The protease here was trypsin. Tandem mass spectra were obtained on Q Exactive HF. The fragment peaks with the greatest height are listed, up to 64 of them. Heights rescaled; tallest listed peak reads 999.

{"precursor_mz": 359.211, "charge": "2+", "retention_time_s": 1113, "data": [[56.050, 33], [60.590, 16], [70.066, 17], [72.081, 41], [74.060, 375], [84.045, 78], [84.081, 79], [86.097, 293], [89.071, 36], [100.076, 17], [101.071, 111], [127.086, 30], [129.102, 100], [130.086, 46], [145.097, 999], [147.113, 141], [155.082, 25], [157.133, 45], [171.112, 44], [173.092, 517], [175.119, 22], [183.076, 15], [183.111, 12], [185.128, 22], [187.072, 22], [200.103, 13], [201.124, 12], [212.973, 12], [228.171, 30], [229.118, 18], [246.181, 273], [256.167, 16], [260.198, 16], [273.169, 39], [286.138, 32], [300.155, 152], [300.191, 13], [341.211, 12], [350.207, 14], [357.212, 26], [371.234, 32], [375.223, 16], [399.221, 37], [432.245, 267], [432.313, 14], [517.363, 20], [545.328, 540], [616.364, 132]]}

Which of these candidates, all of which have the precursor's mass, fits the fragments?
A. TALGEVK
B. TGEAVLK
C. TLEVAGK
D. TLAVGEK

Answer: A
Count of matched b and y ions: 8 for A, 3 for B, 2 for C and 3 for D.

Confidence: 99%
Fragment matches: a2 145.097; y5 545.328; b2 173.092; a1 74.060; imm. L/I 86.097; y2 246.181; y4 432.245; LGE internal 300.155; y1 147.113; y6 616.364; y1-H2O 129.102; imm. K-NH3 84.081; imm. E-H2O 84.045; y1-NH3 130.086; AL-CO internal 157.133; LG internal 171.112; imm. V 72.081; y5(2+) 273.169; LGEV internal 399.221; GEV internal 286.138; y2-H2O 228.171; y3-H2O 357.212; b2-H2O 155.082; GE internal 187.072; AL internal 185.128; EV internal 229.118; y3 375.223; precursor-H2O(2+) 350.207; EV-CO internal 201.124